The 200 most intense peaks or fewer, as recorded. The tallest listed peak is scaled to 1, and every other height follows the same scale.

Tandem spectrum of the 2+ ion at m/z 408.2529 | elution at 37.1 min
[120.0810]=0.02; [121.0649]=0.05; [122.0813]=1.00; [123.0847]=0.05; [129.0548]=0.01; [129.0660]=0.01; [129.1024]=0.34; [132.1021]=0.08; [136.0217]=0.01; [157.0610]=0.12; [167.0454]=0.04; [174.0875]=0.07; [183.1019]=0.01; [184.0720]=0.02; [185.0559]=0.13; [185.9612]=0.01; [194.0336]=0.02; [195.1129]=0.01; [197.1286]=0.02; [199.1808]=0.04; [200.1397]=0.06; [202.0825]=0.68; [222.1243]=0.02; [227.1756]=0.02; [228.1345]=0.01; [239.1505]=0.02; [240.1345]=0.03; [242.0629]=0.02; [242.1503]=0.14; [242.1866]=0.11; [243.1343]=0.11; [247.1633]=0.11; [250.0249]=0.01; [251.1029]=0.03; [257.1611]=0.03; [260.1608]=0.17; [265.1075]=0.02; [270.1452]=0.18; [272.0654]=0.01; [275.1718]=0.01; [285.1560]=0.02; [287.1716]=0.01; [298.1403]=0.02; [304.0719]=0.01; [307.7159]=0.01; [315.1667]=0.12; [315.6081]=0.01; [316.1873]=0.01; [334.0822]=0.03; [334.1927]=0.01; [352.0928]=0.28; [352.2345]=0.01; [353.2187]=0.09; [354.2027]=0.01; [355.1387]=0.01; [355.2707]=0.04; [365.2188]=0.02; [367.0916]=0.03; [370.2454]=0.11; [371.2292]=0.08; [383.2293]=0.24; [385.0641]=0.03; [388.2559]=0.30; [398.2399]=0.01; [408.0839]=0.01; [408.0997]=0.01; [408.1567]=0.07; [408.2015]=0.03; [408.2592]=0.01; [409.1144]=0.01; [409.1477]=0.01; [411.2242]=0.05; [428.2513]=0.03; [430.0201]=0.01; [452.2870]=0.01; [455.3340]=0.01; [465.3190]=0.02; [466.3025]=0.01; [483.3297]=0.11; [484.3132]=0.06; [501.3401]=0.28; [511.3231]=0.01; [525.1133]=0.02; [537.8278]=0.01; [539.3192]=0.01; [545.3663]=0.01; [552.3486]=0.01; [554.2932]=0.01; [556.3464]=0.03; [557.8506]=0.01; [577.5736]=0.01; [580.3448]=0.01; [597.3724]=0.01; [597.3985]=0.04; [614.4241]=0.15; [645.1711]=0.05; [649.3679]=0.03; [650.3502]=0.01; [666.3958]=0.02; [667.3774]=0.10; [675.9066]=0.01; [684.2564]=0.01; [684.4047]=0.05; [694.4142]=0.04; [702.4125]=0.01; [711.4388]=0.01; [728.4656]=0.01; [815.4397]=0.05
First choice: SNIIKQL
Assignment confidence: 0.99
Close rivals: n/a
Modified residues: none; Elemental formula: C36H66N10O11; Theoretical neutral mass: 814.4913 Da; Matched intensity: 49%; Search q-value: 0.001; Observed mass: 814.491 Da; Residues whose order the peaks leave open: none
Ions assigned: 202.0825 (b2), 388.2559 (y3), 501.3401 (y4), 260.1608 (y2), 614.4241 (y5), 242.1503 (y2-H2O), 185.0559 (b2-NH3), 315.1667 (b3), 242.1866 (internal IK), 483.3297 (y4-H2O), 243.1343 (y2-NH3), 370.2454 (y3-H2O), 667.3774 (b6-NH3), 132.1021 (y1), 371.2292 (y3-NH3), 174.0875 (a2), 484.3132 (y4-NH3), 200.1397 (internal NI-CO), 684.4047 (b6), 411.2242 (b4-NH3), 597.3985 (y5-NH3), 355.2707 (internal IIK), 199.1808 (internal II-CO), 428.2513 (b4), 257.1611 (internal KQ), 556.3464 (b5), 227.1756 (internal II), 298.1403 (b3-NH3), 666.3958 (b6-H2O), 184.0720 (b2-H2O), 228.1345 (internal NI), 287.1716 (a3), 728.4656 (y6), 307.7159 (y5++), 539.3192 (b5-NH3), 334.1927 (b6-NH3++), 711.4388 (y6-NH3)

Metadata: organism=Escherichia coli. The sample: material: SDS-PAGE gel band of in vitro translated DHFR (PURE system); extract: in-gel Asp-N digest. Digest: Asp-N. Data acquired on Orbitrap Exploris 480.